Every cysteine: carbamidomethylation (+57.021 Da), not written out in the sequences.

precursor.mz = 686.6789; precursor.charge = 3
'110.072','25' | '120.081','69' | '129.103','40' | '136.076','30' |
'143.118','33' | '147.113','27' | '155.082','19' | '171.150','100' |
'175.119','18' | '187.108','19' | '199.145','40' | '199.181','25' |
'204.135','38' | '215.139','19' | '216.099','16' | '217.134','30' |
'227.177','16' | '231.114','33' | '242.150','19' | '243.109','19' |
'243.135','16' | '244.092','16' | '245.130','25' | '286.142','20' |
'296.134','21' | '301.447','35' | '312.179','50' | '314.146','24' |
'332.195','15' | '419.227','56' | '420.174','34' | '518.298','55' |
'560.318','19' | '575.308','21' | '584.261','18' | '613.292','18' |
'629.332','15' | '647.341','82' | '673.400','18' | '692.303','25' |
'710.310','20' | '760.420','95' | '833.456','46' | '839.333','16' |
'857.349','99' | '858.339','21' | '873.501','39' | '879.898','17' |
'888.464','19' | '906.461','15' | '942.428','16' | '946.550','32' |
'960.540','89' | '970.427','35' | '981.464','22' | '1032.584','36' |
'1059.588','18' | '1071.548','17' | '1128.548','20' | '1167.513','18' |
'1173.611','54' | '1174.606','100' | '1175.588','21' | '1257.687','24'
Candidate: ASHPTESM[Oxidation]LQSLLEVSQGK, probability 99%
Modifications: oxidation on M8; Share of listed intensity explained: 47%; Backbone bonds with an ion: 13 of 18; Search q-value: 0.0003; Protein's organism: Danio rerio; Observed mass: 2057.015 Da; Specificity: one end was not made by the enzyme; Order not fixed by the main ion series: A1-H3, P4-S7
Labelled peaks: 857.349 (b8), 760.420 (y7), 960.540 (y9), 647.341 (y6), 419.227 (y4), 518.298 (y5), 129.103 (y1-H2O), 873.501 (y8), 204.135 (y2), 970.427 (b9), 420.174 (b8-H2O(2+)), 147.113 (y1), 199.181 (internal-LL-CO), 692.303 (b7-H2O), 110.072 (immonium H), 296.134 (b3), 710.310 (b7), 187.108 (y2-NH3), 242.150 (internal-LQ), 215.139 (internal-LE-CO), 1167.513 (b11-H2O), 584.261 (b11-H2O(2+)), 227.177 (internal-LL), 839.333 (b8-H2O), 216.099 (internal-QS), 243.135 (internal-LE), 332.195 (y3), 629.332 (y6-H2O)

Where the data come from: Sample from Danio rerio. The sample: material: gastrointestinal tract. Cleaved with trypsin. Instrument = Q Exactive HF; fragmentation = HCD.